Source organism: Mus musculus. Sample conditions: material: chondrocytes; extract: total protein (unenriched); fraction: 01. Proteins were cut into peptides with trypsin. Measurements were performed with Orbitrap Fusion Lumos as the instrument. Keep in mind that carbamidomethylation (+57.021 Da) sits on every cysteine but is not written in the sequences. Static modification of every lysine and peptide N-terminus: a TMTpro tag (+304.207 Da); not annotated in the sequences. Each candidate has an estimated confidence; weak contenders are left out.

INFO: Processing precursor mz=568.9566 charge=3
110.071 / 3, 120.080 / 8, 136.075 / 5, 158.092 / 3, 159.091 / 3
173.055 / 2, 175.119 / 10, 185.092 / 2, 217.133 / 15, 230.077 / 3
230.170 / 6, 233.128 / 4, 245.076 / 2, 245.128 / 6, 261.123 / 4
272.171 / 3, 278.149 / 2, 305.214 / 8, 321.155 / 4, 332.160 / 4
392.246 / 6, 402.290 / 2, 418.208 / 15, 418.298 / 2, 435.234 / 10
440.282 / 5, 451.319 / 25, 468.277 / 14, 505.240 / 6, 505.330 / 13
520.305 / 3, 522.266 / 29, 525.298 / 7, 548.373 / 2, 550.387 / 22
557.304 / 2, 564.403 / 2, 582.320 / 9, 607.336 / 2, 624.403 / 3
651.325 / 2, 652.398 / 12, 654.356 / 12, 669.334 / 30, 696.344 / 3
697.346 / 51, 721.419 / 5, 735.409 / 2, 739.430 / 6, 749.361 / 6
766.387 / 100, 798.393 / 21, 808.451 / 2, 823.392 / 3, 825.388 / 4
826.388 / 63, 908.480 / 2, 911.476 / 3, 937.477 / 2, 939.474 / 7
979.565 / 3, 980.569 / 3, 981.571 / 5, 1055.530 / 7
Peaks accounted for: 175.119 y1, 435.234 y3, 522.266 y4, 669.334 y5, 766.387 y6, 468.277 b1, 525.298 b2, 582.320 b3, 697.346 b4, 826.388 b5, 939.474 b6, 158.092 y1-NH3, 321.155 y2-NH3, 418.208 y3-NH3, 505.240 y4-NH3, 651.325 y5-H2O, 749.361 y6-NH3, 440.282 a1, 798.393 a5, 911.476 a6, 173.055 int. GD, 185.092 int. SP, 217.133 int. PF-CO, 230.077 int. GGD, 233.128 int. PY-CO, 245.076 int. DE, 245.128 int. PF, 261.123 int. PY, 332.160 int. PFS, 120.080 immonium F, 136.075 immonium Y, 305.214 cleaved tag
Ranked matches:
1. YGGDEIPFSPYR, probability 0.99
Modifications: only the fixed ones
Molecular formula: C73[13C]7H114N16[15N]2O23
Calculated mass: 1703.8480 Da
Bonds covered: 10 of 11
From protein: Filamin-A (Flna, Q8BTM8)
Organism: Mus musculus
Precursor neutral mass: 1703.848 Da
Order taken from the database: P10-Y11